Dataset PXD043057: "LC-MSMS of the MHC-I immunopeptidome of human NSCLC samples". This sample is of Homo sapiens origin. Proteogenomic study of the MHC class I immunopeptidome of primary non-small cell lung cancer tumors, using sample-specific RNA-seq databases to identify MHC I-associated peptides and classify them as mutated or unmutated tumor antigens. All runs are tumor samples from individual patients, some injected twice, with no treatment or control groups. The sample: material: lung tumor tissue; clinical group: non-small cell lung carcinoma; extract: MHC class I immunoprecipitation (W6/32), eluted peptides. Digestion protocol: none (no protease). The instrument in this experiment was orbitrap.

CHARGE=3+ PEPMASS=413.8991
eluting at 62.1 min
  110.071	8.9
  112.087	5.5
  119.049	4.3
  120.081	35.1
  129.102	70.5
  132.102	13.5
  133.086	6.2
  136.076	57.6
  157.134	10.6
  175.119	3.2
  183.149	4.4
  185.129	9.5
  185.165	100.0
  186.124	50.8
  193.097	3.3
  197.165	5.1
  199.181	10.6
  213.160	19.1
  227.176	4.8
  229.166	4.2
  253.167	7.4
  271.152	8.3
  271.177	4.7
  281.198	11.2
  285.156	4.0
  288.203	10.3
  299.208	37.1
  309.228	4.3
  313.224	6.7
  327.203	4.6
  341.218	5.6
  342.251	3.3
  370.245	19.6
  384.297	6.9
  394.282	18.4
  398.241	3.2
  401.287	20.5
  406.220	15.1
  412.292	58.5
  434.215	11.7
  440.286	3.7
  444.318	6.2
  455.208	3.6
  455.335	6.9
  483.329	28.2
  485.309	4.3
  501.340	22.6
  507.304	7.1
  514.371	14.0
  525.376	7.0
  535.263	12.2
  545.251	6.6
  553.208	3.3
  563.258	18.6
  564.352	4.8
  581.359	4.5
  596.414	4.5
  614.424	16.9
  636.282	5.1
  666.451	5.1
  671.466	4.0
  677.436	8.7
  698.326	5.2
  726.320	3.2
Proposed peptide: RNYEYLIRL (confidence 0.99)
Calculated monoisotopic mass: 1238.6772 Da | Precursor mass error: -1.4 ppm | From protein: Ribosome quality control complex subunit TCF25 (TCF25, Q9BQ70) | Protein's organism: Homo sapiens | Precursor neutral mass: 1238.675 Da | Order not shown by the fragments: R1-N2
Assigned peaks: 112.09 imm R-NH3, 132.10 y1, 136.08 imm Y, 271.15 b2, 271.18 y2-NH3, 288.20 y2, 401.29 y3, 406.22 a3, 434.22 b3, 514.37 y4, 535.26 a4, 545.25 b4-H2O, 563.26 b4, 677.44 y5, 698.33 a5, 726.32 b5